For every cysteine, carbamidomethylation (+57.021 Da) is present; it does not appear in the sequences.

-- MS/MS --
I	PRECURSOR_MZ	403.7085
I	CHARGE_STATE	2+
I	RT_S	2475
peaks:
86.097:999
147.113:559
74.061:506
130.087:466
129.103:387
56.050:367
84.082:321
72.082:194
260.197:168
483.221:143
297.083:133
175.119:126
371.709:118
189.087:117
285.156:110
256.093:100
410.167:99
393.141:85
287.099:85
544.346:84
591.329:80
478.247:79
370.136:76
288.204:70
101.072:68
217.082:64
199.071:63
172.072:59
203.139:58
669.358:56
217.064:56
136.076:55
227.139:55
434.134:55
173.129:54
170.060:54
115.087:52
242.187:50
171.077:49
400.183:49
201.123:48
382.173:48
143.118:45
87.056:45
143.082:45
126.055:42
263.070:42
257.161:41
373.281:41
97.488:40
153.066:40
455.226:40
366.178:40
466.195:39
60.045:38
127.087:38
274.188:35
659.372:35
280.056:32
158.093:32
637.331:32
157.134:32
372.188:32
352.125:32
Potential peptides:
1. M[Oxidation]DGNLLK (confident)
Modified residues: oxidation on M1; Mass error: +2.5 ppm; Observed mass: 805.402 Da
Peak labels: 147.113 y1, 260.197 y2, 373.281 y3, 544.346 y5, 659.372 y6, 263.070 b2, 434.134 b4, 129.103 y1-H2O, 130.087 y1-NH3, 242.187 y2-H2O, 199.071 b2-CH4SO, 256.093 b3-CH4SO, 370.136 b4-CH4SO, 483.221 b5-CH4SO, 371.709 parent-CH4SO++, 285.156 internal GNL, 287.099 internal DGN, 400.183 internal DGNL, 84.082 Imm-K-NH3, 86.097 Imm-L/I, 87.056 Imm-N

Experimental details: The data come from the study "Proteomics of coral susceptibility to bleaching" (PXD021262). Enzyme used for proteolysis: trypsin. Recorded with HCD fragmentation (instrument: Q Exactive).